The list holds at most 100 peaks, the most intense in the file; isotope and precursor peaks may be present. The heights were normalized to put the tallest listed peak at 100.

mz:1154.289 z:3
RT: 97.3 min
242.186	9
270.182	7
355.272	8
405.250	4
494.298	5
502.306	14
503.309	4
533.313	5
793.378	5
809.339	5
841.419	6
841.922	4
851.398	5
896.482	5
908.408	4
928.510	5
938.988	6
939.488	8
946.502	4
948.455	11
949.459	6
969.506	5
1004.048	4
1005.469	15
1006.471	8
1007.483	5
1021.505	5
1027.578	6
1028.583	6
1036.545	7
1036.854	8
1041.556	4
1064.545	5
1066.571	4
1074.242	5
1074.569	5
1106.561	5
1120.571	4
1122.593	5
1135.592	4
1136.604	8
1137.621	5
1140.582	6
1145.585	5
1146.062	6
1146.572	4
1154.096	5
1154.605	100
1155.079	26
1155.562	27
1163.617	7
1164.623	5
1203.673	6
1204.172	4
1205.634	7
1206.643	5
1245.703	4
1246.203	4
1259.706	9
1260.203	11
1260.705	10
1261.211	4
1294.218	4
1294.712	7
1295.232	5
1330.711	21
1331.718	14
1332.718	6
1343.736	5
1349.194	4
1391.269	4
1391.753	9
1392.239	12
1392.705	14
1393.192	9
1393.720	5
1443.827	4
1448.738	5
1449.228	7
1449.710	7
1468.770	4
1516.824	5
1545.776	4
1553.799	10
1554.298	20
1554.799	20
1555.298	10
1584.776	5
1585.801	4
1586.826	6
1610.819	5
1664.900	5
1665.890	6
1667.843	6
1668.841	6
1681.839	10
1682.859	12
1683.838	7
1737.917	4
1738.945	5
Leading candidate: LKLPILSEEQVIMEAVAEHPIVIVC(+57.02)GE(+14.02)TGSGK (confidence 35%)
Ions assigned: 242.186: b2, 355.272: b3, 809.339: y8, 908.408: y9, 1021.505: y10, 1120.571: y11, 1330.711: y13, 1331.718: y13 isotope, 1332.718: y13 2nd isotope, 1448.738: y27++, 1449.228: y27++ isotope, 1553.799: y29++, 1554.298: y29++ isotope, 1554.799: y29++ 2nd isotope, 1555.298: y29++ 3rd isotope, 1667.843: y16, 1668.841: y16 isotope

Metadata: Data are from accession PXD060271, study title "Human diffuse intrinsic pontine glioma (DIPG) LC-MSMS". Taxon: Homo sapiens. Sample details: material: cells; extract: anti-Flag immunoprecipitation. Protein digestion was performed with trypsin. The instrument in this experiment was Q Exactive HF; ions were fragmented by HCD.